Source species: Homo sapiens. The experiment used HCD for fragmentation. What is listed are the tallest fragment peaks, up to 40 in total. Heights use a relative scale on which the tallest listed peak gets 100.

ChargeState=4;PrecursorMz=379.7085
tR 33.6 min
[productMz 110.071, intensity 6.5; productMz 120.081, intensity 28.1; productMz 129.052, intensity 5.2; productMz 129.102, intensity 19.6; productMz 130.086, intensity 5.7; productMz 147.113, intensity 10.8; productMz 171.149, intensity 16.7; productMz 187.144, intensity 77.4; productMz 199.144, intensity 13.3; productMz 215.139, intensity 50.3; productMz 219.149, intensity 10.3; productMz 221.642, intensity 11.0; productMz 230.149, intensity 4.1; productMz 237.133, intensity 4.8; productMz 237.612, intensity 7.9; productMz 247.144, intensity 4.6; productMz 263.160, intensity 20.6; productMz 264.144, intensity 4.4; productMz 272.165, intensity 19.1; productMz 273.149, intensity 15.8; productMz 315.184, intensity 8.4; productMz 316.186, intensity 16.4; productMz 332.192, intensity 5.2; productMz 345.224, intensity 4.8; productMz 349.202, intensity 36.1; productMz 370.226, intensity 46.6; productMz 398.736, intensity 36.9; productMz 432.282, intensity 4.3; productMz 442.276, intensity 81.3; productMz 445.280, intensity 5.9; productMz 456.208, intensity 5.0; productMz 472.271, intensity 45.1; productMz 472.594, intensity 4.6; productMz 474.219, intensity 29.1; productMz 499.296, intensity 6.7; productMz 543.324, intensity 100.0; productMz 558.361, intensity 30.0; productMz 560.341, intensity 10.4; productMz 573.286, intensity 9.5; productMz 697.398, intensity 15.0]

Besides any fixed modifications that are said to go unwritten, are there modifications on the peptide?
No, there is none to report.

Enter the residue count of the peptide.
The peptide is 13 residues long.

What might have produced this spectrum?
TKEDVFVHQTAIK
Probability correct: 99%

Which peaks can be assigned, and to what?
147.113 y1
432.282 y4
560.341 y5
697.398 y6
349.202 y6^2
398.736 y7^2
472.271 y8^2
315.184 y8^3
230.149 b2
474.219 b4
237.612 b4^2
573.286 b5
129.102 y1-H2O
130.086 y1-NH3
456.208 b4-H2O
219.149 int. VF-CO
237.133 int. VH
247.144 int. VF
110.071 immonium H
120.081 immonium F

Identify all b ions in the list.
b2, b4 and b5.